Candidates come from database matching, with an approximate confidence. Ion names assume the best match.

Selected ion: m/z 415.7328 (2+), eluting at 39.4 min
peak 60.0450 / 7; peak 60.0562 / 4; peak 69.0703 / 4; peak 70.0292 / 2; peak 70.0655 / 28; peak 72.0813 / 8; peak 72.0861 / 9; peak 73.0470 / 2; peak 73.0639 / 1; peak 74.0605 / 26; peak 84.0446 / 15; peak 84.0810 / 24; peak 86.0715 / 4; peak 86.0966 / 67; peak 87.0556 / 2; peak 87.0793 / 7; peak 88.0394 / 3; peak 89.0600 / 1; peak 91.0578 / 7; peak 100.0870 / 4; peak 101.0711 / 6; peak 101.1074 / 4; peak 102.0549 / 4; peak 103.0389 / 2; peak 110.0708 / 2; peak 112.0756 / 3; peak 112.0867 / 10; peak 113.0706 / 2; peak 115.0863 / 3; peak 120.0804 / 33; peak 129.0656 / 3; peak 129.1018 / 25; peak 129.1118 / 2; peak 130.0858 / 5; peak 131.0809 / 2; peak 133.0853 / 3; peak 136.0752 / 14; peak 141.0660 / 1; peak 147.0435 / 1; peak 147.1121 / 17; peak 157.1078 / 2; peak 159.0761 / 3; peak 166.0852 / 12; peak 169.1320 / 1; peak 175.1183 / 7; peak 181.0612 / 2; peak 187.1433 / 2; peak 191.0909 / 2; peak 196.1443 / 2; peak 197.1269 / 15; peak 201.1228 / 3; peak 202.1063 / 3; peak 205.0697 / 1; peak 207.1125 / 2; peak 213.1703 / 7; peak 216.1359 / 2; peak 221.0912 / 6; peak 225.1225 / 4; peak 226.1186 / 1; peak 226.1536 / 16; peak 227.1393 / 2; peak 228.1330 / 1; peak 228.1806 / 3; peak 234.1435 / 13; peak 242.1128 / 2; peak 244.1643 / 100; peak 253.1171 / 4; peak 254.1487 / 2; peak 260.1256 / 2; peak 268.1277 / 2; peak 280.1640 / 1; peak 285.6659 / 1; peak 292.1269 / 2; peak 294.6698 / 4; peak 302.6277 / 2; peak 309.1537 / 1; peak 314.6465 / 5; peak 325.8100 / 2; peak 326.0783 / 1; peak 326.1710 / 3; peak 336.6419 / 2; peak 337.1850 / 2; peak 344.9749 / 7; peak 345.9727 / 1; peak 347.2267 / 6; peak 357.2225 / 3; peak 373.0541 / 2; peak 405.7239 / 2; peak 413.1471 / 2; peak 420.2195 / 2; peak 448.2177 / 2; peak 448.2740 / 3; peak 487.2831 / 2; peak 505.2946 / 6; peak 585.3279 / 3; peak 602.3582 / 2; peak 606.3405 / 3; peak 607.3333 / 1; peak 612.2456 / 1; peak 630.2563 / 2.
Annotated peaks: {"y1": 147.1121, "y2": 234.1435, "y3": 347.2267, "y4": 448.2740, "y5": 505.2946, "y6": 606.3405, "b2": 225.1225, "b3": 326.1710, "y1-H2O": 129.1018, "y1-NH3": 130.0858, "y2-H2O": 216.1359, "y5-H2O": 487.2831, "y6-H2O++": 294.6698, "b2-H2O": 207.1125, "a1": 84.0446, "a2": 197.1269, "immonium S": 60.0450, "immonium T": 74.0605, "immonium K-NH3": 84.0810, "immonium L/I": 86.0966, "immonium Q": 101.0711, "immonium K": 101.1074}
Top hit: (pyro)-QLTGTLSK
Conf.: secure
Next best: none found
Modified residues: cyclisation to pyroglutamate on the N-terminus | Formula: C36H63N9O13 | Mass error: -4.2 ppm | Explained intensity: 39% | Bond coverage: 6 of 7 | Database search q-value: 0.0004 | Protein's organism: Nitrospira moscoviensis | Residues whose order the peaks leave open: Q1-L2

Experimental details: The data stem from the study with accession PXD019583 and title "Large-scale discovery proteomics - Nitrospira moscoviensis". organism=Nitrospira moscoviensis. Experimental condition: run type: fraction series; strain: M-1; genome: NZ_CP011801.1; material: cells; medium: NOB mineral salts medium with nitrite; setting: membrane bioreactor, steady state; extract: soluble protein fraction, high pH reversed-phase fractionated; fraction: high pH fraction 3. Digestion enzyme: trypsin. Mass spectrometer used: Q Exactive.